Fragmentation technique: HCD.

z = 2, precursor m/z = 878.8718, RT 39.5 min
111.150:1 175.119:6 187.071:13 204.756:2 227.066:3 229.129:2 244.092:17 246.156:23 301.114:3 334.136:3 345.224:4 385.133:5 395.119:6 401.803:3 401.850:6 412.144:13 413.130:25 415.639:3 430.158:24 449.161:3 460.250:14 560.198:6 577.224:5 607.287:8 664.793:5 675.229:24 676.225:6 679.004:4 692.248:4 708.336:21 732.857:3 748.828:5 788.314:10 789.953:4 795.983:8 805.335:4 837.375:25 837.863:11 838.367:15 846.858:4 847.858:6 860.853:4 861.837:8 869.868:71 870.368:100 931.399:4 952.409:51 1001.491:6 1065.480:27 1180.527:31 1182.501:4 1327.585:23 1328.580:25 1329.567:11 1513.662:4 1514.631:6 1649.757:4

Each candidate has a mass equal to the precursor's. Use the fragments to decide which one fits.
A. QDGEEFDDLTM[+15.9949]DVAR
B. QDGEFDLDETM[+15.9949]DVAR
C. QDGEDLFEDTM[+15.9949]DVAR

Which one? B, QDGEFDLDETM[+15.9949]DVAR.

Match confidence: secure, 99%
Peak identities: precursor-NH3++ (870.37), precursor-H2O++ (869.87), y8 (952.41), y10 (1180.53), y9 (1065.48), y7 (837.38), y11 isotope (1328.58), b4-NH3 (413.13), b6-NH3 (675.23), b4 (430.16), y11 (1327.59), y2 (246.16), y6 (708.34), b2 (244.09), y4 (460.25), internal GE (187.07), b4-H2O (412.14), b7-NH3 (788.31), y5 (607.29), y1 (175.12), b5-NH3 (560.20), y9-CH4SO (1001.49), b5 (577.22), y3 (345.22), b7 (805.34), y13 (1513.66), b6 (692.25), b2-NH3 (227.07), b3 (301.11), y2-NH3 (229.13)